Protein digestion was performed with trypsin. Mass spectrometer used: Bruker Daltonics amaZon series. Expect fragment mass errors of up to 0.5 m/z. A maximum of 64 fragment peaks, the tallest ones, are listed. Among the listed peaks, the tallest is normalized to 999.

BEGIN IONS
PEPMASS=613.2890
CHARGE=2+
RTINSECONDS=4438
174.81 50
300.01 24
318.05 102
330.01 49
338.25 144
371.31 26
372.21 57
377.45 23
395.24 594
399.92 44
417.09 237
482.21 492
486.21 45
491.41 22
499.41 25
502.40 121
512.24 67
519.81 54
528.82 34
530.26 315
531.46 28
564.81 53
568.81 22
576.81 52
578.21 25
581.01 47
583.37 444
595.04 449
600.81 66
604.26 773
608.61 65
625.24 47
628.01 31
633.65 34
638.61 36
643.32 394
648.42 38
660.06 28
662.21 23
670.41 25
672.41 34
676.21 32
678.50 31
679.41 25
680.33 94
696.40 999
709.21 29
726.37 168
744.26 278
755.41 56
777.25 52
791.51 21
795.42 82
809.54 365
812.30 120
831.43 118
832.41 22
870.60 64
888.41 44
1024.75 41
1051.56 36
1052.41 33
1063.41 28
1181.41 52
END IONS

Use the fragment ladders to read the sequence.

The 2+ precursor at m/z 613.2890 corresponds to a neutral mass of 1224.563 Da.

y ladder, starting at 19.018 for water plus a proton, read from the C-terminus:
y2 338.25: +319.23 = a gap that could be R + Y
y3 395.24: +56.99 = G
y4 482.21: +86.97 = S
y5 583.37: +101.16 = T
y6 696.40: +113.03 = L/I
y7 809.54: +113.14 = L/I
Gap from the last y ion to MH+: 416.03 = a gap that this step does not resolve

Take a proton (1.007) as the start and read the b series from the N-terminus:
b? 318.05: +317.04 = a gap that could be M + W
b? 417.09: +99.04 = V
b? 530.26: +113.17 = L/I
b? 643.32: +113.06 = L/I
b? 744.26: +100.94 = T
b? 831.43: +87.17 = S
b? 888.41: +56.98 = G
b? 1051.56: +163.15 = Y
(MH+ - H2O) less the final b ion: 156.00 = R

What the steps support is {317.04}VLLTSGYR; they leave the rest open. Read L as L or I.

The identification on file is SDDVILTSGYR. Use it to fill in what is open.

- SDD: calculated 317.086, observed 317.04
Peptide mass: 1224.599 Da (calculated).

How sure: very strong, 99%
Peak annotations:
mz,ion
338.25,y_2
395.24,y_3
482.21,y_4
583.37,y_5
696.40,y_6
809.54,y_7
318.05,b_3
417.09,b_4
530.26,b_5
643.32,b_6
744.26,b_7
831.43,b_8
888.41,b_9
1051.56,b_10
791.51,y_7-H2O
300.01,b_3-H2O
512.24,b_5-H2O
726.37,b_7-H2O
604.26,p-H2O 2+
531.46,b_5 13C
832.41,b_8 13C